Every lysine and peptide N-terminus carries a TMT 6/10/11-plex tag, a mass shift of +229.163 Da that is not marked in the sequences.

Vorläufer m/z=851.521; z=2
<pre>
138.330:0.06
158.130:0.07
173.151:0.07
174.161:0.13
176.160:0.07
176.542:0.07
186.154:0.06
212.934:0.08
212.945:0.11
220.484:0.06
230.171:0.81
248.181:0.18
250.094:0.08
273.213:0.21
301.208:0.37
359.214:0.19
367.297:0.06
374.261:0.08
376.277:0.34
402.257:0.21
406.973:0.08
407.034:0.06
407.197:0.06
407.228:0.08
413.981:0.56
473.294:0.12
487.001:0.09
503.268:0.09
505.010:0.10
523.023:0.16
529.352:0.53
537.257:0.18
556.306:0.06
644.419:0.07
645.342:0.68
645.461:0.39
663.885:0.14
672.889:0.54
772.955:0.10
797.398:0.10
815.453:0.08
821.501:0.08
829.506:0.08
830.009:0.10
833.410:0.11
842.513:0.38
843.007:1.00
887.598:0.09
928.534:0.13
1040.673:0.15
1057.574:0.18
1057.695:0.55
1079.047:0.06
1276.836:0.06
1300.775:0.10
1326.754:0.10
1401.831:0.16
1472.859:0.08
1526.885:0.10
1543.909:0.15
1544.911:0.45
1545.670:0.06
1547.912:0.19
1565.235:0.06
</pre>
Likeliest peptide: ATAGDGLIELRK (prob. 0.99)
Modified residues: only the fixed ones
Elemental formula: C69[13C]8H134N18[15N]2O22
Calculated monoisotopic mass: 1701.0191 Da
Matched intensity: 56%
Backbone bonds with an ion: 8 of 11
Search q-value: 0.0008
Protein: Prohibitin 1 (PHB1, P35232)
Organism: Homo sapiens
Cleavage: one end was not made by the enzyme
Order not shown by the fragments: G4-D5, G6-L7, L10-R11
Matched peaks:
* 843.007 = parent-NH3++
* 230.171 = cleaved tag
* 645.342 = b5
* 1057.695 = y7
* 529.352 = y7++
* 645.461 = y3
* 842.513 = parent-H2O++
* 301.208 = b1
* 376.277 = y1
* 273.213 = a1
* 402.257 = b2
* 1057.574 = b9
* 1401.831 = y11
* 1040.673 = y7-NH3
* 663.885 = b11++
* 928.534 = b8
* 473.294 = b3
* 1300.775 = y10
* 1326.754 = b11
* 887.598 = y5
* 374.261 = a2
* 815.453 = b7

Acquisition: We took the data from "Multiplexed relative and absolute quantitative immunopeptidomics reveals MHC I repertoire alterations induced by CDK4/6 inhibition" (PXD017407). The sample was sourced from Homo sapiens. Experimental condition: strain: SK-MEL-28; material: cultured cells; extract: MHC class I immunoprecipitated peptides. Enzyme used for proteolysis: trypsin. Peptides were fragmented with HCD and the spectra were recorded on Q Exactive HF.